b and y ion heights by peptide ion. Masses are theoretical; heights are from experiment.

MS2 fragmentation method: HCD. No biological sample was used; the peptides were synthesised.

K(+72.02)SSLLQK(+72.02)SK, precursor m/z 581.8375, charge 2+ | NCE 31
> (147.113,1000) y1
> (234.145,96) y2
> (288.155,165) b2
> (301.181,6) b5²⁺
> (434.261,206) y3
> (438.263,11) y7²⁺
> (465.269,5) b7²⁺
> (562.320,165) y4
> (601.356,8) b5
> (675.404,285) y5
> (729.414,35) b6
> (788.488,75) y6
> (875.520,337) y7
> (962.552,191) y8
> (1016.562,8) b8

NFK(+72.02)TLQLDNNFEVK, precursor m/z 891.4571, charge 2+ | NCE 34
> (147.113,270) y1
> (246.181,230) y2
> (262.119,220) b2
> (375.224,126) y3
> (433.206,22) y7²⁺
> (462.235,1000) b3
> (522.292,193) y4
> (563.282,159) b4
> (636.335,141) y5
> (676.366,24) b5
> (750.378,344) y6
> (804.425,19) b6
> (865.405,379) y7
> (978.489,510) y8
> (1032.536,57) b8
> (1106.548,329) y9
> (1219.632,456) y10
> (1320.679,521) y11
> (1520.796,138) y12

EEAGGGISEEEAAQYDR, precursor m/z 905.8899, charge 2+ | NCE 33
> (175.119,1000) y1
> (259.092,399) b2
> (290.146,130) y2
> (453.209,184) y3
> (581.268,202) y4
> (652.305,174) y5
> (723.342,219) y6
> (852.385,127) y7
> (981.427,144) y8
> (1197.502,286) y10